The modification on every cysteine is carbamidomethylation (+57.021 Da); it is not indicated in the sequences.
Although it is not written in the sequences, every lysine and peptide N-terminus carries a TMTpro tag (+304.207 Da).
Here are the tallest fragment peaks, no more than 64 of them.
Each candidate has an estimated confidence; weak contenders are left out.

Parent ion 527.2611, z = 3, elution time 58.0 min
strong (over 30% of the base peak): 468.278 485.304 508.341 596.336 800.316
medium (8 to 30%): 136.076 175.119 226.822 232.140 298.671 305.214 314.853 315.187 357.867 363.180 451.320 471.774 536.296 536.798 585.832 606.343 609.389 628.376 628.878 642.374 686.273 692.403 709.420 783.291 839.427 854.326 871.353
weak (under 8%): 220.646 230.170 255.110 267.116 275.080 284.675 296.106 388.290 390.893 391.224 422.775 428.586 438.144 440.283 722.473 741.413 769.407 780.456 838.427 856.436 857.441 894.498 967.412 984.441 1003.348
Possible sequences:
* YQLANCYMGR 99%
Modified residues: only the fixed ones
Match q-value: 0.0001
Residues whose order the peaks leave open: C6-Y7
Interpreted peaks: y1 (175.119) | y2 (232.140) | y3 (363.180) | y5 (686.273) | y6 (800.316) | y7 (871.353) | y8 (984.441) | b1 (468.278) | b2 (596.336) | b3 (709.420) | b4 (780.456) | b5 (894.498) | y4-NH3(2+) (255.110) | y6-NH3 (783.291) | y7-NH3 (854.326) | y8-NH3 (967.412) | a1 (440.283) | NC internal (275.080) | NCY internal (438.144) | immonium Y (136.076) | tag ion (305.214)
Further peaks fit a co-eluting peptide: VDSYSITGK (3+), giving y1 (451.320) | y2 (508.341) | b3 (606.343) | y3 (609.389) | y4 (722.473) | b4 (769.407) | b5 (856.436)

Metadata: The peptides come from proteins digested with trypsin. Instrument for these spectra: Orbitrap Fusion Lumos.